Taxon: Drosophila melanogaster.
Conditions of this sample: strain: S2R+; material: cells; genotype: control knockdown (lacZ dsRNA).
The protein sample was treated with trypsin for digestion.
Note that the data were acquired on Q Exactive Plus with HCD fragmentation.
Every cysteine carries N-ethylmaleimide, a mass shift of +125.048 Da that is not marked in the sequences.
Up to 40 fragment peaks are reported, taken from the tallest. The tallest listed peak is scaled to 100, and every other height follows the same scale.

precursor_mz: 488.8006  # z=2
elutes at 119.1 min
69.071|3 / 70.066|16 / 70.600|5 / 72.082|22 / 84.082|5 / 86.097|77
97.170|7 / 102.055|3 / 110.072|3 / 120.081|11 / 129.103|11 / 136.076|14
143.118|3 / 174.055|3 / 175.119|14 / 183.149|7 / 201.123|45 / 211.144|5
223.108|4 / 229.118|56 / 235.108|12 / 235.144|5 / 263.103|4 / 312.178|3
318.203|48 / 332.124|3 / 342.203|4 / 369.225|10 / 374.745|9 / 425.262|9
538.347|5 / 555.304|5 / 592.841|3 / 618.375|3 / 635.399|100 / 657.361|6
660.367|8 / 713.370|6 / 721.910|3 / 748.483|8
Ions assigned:
* 70.066 = P immonium
* 86.097 = L/I immonium
* 110.072 = H immonium
* 175.119 = y1
* 183.149 = int IP-28
* 201.123 = a2
* 211.144 = int IP
* 229.118 = b2
* 312.178 = y2
* 318.203 = y5(2+)
* 342.203 = b3
* 374.745 = y6(2+)
* 425.262 = y3
* 538.347 = y4
* 618.375 = y5-17
* 635.399 = y5
* 748.483 = y6
Proposed sequence: DIIPIIHR
Match confidence: 99%
Competing matches: none
Mods: none
Elemental formula: C45H77N13O11
Precursor mass error: +0.1 ppm
Source protein: Protein purity of essence (poe, Q9VLT5)
Position in protein: 4871-4878
Species: Drosophila melanogaster
Neutral mass: 975.587 Da
Residues whose order the peaks leave open: D1-I2